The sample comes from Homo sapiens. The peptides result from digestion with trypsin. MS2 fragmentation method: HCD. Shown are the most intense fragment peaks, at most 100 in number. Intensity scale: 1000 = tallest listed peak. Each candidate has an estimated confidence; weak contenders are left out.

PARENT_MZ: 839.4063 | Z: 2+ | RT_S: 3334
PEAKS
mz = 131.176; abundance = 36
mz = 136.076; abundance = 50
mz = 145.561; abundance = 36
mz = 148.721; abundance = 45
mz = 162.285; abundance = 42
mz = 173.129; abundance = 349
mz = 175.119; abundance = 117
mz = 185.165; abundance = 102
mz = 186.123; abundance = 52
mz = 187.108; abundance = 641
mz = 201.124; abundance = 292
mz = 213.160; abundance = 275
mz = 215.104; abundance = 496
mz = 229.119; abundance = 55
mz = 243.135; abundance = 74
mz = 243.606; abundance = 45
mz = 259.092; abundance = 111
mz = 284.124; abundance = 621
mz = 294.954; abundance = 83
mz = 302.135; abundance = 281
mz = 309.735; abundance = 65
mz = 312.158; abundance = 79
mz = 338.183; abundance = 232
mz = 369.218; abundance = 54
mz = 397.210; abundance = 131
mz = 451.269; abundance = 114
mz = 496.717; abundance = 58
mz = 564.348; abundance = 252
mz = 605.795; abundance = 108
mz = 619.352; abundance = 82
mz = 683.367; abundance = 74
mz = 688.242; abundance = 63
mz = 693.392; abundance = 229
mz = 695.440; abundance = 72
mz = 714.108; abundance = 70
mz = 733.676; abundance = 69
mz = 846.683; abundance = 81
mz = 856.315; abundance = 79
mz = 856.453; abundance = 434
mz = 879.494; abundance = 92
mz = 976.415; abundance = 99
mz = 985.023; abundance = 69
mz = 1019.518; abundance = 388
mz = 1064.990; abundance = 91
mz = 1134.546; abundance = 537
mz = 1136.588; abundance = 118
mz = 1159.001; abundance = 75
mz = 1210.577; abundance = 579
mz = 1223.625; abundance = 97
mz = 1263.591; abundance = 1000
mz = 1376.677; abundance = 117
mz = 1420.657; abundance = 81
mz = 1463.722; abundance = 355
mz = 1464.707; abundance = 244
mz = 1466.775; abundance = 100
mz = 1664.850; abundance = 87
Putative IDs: {"N(deam)VSIEDYYELLYR": "99%"}
Mods: deamidation on N1
Molecular formula: C77H112N16O26
Monoisotopic mass: 1676.7934 Da
Precursor mass error: +2.8 ppm
Share of listed intensity explained: 65%
Protein match: Interleukin-22 receptor subunit alpha-2 (IL22RA2, Q969J5)
Protein's organism: Homo sapiens
Precursor neutral mass: 1676.798 Da
Order taken from the database: N1-V2
Annotation: 136.076 imm Y, 173.129 int SI-28, 175.119 y1, 187.108 a2, 201.124 int SI, 215.104 b2, 243.135 int IE, 284.124 b3-18, 302.135 b3, 338.183 y2, 397.210 b4-18, 451.269 y3, 564.348 y4, 693.392 y5, 856.453 y6, 1019.518 y7, 1134.546 y8, 1263.591 y9, 1376.677 y10, 1463.722 y11